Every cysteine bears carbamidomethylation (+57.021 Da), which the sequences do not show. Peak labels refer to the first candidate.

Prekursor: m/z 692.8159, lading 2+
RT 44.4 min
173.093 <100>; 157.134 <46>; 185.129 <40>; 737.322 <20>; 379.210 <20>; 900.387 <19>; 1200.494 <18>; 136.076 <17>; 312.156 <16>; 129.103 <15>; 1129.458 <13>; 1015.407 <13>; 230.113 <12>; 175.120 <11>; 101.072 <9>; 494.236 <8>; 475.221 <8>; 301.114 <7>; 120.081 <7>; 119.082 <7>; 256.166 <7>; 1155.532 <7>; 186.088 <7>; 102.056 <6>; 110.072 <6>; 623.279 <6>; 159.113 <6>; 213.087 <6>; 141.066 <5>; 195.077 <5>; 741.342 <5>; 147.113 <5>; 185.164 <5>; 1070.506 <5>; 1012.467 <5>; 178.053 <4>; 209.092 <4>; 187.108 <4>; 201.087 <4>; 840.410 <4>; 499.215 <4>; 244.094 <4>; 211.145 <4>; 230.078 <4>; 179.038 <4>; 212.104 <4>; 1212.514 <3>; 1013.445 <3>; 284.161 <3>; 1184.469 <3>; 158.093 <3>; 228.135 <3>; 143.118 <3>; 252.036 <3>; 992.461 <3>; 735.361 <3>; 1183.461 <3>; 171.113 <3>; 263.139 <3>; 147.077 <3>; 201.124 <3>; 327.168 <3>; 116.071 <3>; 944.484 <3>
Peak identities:
157.134,a2
185.129,b2
737.322,y6
379.210,y3
900.387,y7
1200.494,y10
136.076,immonium Y
1129.458,y9
1015.407,y8
175.120,y1
494.236,y4
301.114,internal AND
120.081,immonium F
256.166,b3
186.088,internal AN
102.056,immonium E
623.279,y5
244.094,internal NE
230.078,internal ND
1184.469,y10-NH3 isotope
158.093,y1-NH3
1183.461,y10-NH3
Sequence: ALANDYNEDGFR 99%
Mods: none | Calculated mass: 1383.6055 Da | Precursor error: +8.5 ppm | Bonds covered: 9 of 11 | Neutral mass: 1383.617 Da

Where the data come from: The proteins had been digested by trypsin. MS2 spectra: HCD, acquired on Q Exactive.